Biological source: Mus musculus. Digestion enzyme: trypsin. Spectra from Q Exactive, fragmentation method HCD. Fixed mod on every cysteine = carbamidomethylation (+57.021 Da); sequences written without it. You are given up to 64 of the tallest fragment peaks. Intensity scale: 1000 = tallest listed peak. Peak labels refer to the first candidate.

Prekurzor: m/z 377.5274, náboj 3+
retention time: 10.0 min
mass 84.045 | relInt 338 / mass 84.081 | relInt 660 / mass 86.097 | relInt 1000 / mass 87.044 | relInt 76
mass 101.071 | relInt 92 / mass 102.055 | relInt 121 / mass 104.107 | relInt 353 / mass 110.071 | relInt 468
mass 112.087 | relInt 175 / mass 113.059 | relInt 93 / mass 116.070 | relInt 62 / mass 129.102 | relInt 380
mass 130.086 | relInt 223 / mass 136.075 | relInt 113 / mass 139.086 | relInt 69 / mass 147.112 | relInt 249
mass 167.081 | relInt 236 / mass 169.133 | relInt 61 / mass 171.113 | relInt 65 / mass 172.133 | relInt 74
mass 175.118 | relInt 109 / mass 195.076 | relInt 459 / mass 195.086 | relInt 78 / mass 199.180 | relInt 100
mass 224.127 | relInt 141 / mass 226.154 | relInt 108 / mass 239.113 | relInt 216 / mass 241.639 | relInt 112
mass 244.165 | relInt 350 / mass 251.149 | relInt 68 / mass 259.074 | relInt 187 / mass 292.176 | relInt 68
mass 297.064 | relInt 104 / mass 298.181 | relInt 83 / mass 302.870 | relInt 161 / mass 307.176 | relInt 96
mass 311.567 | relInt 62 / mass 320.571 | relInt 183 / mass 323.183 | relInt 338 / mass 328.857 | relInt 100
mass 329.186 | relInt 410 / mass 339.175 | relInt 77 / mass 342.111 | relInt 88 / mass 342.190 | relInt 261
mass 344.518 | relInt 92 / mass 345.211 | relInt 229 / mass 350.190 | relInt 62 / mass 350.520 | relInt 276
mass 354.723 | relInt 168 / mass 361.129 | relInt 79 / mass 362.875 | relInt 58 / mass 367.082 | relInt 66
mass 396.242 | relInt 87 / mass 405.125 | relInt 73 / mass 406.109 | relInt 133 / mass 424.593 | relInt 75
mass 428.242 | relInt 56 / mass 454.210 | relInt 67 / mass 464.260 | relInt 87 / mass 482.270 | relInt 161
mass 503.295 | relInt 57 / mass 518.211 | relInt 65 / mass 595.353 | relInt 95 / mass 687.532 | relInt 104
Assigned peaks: 84.045 imm Q-NH3 | 84.081 imm K-NH3 | 86.097 imm L/I | 101.071 a1 | 110.071 imm H | 129.102 y1-H2O | 130.086 y1-NH3 | 147.112 y1 | 226.154 y2-H2O | 241.639 y4²⁺ | 244.165 y2 | 259.074 b2-NH3 | 298.181 y5²⁺ | 345.211 y3 | 354.723 y6²⁺ | 396.242 y7-CH4SO²⁺ | 405.125 b3-H2O | 406.109 b3-NH3 | 428.242 y7²⁺ | 464.260 y4-H2O | 482.270 y4 | 518.211 b4-H2O | 595.353 y5
Likeliest peptide: QM[Oxidation]M[Oxidation]LIHTPK
Estimated confidence: confident
Lower-ranked matches: none found
Mods: oxidation on M2 and oxidation on M3 | Backbone bonds with an ion: 7 of 8 | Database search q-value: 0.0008 | Order not fixed by the main ion series: Q1-M2